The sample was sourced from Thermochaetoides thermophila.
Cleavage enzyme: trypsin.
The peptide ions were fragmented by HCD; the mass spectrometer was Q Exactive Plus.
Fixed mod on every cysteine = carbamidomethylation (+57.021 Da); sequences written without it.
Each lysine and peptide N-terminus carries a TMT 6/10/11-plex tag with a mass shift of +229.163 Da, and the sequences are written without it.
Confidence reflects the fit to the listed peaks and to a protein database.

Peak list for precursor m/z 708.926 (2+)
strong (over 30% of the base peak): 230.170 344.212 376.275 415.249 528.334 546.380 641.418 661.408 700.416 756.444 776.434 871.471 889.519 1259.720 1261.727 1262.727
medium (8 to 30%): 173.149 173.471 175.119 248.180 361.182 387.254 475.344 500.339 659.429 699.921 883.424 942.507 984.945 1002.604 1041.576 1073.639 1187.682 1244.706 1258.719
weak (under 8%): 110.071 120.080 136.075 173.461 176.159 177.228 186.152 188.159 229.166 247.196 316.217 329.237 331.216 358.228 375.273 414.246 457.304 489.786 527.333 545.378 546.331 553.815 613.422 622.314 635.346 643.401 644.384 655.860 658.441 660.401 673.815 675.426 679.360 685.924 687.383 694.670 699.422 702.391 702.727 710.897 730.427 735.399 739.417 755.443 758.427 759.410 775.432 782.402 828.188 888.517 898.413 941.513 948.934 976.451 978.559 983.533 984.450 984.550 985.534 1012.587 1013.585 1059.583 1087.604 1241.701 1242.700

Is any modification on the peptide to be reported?
Yes: deamidation on N5.

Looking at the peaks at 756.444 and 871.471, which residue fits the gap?
The peaks are 115.027 apart, matching aspartate (D) with residue mass 115.027.

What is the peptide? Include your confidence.
NAILN(deam)DAVK (confident, 99%)

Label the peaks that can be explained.
661.408 is y4, 546.380 is y3, 528.334 is b3, 776.434 is y5, 756.444 is b5, 415.249 is b2, 230.170 is intact tag, 376.275 is y1, 641.418 is b4, 889.519 is y6, 871.471 is b6, 344.212 is b1, 700.416 is p-NH3^2+, 1002.604 is y7, 1073.639 is y8, 387.254 is a2, 1041.576 is b8, 942.507 is b7, 500.339 is a3, 699.921 is p-H2O^2+, 475.344 is y2, 316.217 is a1, 759.410 is y5-NH3, 613.422 is a4, 758.427 is y5-H2O, 1013.585 is a8, 739.417 is b5-NH3, 644.384 is y4-NH3, 643.401 is y4-H2O